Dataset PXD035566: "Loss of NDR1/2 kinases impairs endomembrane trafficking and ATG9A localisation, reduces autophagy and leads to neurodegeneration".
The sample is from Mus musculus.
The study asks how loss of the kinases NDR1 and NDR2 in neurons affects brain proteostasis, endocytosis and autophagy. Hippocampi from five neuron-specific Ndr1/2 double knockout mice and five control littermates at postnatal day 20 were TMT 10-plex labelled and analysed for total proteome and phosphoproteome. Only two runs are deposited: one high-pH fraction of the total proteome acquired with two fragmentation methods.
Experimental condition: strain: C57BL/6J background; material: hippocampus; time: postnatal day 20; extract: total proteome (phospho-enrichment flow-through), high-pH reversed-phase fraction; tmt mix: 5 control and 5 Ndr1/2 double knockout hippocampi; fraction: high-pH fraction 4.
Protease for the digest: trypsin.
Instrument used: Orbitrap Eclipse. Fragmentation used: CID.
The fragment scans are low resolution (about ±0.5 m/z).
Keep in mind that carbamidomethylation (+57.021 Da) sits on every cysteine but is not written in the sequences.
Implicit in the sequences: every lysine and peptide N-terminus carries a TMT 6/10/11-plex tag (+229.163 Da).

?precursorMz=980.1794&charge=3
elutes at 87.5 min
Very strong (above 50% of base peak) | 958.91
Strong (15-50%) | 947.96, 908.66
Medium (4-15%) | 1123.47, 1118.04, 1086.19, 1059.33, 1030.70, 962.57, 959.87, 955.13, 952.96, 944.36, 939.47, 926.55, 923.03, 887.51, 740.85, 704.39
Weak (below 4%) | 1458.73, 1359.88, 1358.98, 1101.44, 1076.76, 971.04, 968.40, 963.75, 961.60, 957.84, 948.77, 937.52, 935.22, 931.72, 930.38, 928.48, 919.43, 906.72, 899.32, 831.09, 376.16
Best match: M(ox)EEVCGGDKPFLAPNDLQSK
Match confidence: good
Chemical formula: C119[13C]12H211N28[15N]3O40S2; Calculated mass: 2937.5185 Da; Error: -0.7 ppm; Cleavages seen: 6 of 19; Source protein: Atlastin-1 (Atl1, Q8BH66); Position in protein: 371-390; Protein's organism: Mus musculus
Interpreted peaks: 908.66 (y12 2+), 1030.70 (y7), 1123.47 (b8), 955.13 (b13 2+), 1118.04 (b16 2+), 740.85 (b9 2+), 704.39 (y4), 919.43 (b12 2+), 1101.44 (y8), 1458.73 (y11), 376.16 (y1)